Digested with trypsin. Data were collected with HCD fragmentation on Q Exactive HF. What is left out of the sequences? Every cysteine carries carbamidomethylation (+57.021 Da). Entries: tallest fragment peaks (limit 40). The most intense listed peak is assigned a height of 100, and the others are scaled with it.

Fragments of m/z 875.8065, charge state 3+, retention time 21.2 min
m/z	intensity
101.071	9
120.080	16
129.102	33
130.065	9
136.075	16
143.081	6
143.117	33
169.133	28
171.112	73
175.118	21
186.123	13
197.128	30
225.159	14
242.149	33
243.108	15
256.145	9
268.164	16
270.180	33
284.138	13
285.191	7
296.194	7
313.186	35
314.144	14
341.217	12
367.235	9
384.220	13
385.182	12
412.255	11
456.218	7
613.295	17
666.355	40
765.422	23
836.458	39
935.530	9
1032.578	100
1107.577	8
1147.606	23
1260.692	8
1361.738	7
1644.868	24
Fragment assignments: 175.118 y_1 +R, 666.355 y_6, 765.422 y_7 +V, 836.458 y_8 +A, 935.530 y_9 +V, 1032.578 y_10 +P, 1147.606 y_11 +D, 1260.692 y_12 +L, 1361.738 y_13 +T, 1644.868 y_15 +PW, 143.081 b_2 +AA, 242.149 b_3 +V, 313.186 b_4 +A, 384.220 b_5 +A, 285.191 a_4, 143.117 int. AV-CO, 169.133 int. PV-CO, 171.112 int. AV, 186.123 int. GK, 197.128 int. PV, 256.145 int. PW-CO, 268.164 int. PVA, 270.180 int. VAV, 284.138 int. PW, 341.217 int. VGAL, 367.235 int. PVAV, 385.182 int. PWT, 613.295 int. PWTLD, 136.075 imm(Y)
Proposed peptide: AAVAAANRAGKPWTLDPVAVGALSYR, 90%
Calculated monoisotopic mass: 2624.4187 Da; Error: -8.0 ppm; Matched intensity: 83%; Cleavages seen: 14 of 25